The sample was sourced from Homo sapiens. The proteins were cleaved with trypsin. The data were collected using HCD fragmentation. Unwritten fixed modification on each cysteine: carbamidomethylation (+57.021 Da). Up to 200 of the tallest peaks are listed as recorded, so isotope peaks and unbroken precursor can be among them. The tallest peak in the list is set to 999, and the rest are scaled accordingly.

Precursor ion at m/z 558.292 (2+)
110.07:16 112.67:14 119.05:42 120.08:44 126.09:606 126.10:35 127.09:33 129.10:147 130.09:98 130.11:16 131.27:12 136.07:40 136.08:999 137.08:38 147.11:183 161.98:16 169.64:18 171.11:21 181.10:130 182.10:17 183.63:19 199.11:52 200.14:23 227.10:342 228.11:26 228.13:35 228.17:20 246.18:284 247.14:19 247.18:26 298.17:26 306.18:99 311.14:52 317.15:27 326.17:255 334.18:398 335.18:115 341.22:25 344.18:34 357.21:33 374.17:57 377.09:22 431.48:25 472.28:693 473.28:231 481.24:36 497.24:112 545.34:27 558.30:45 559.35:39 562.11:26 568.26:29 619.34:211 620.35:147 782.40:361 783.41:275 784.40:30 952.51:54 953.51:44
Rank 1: (ac)-YKYFPEVK [possible]; alternatively YK(ac)YFPEVK [possible]
The fragments leave the site open.
Source protein: Glutamate decarboxylase 1 (GAD1, Q99259)
Observed mass: 1114.569 Da
Ions assigned (best match): imm. Y = 136.08, y4 = 472.28, b2 = 334.18, y6 = 782.40, int PE = 227.10, y2 = 246.18, y6 iso1 = 783.41, int PEV = 326.17, y4 iso1 = 473.28, y5 = 619.34, y1 = 147.11, y5 iso1 = 620.35, y1-H2O = 129.10, b2 iso1 = 335.18, b3 = 497.24, a2 = 306.18, y1-NH3 = 130.09, int FPE = 374.17, int PE-CO = 199.11, int YF = 311.14, imm. F = 120.08, imm. Y iso1 = 137.08, y3-H2O = 357.21, b2-NH3 = 317.15, int PE iso1 = 228.11, y2 iso1 = 247.18, y2-H2O = 228.17, y1-H2O iso1 = 130.11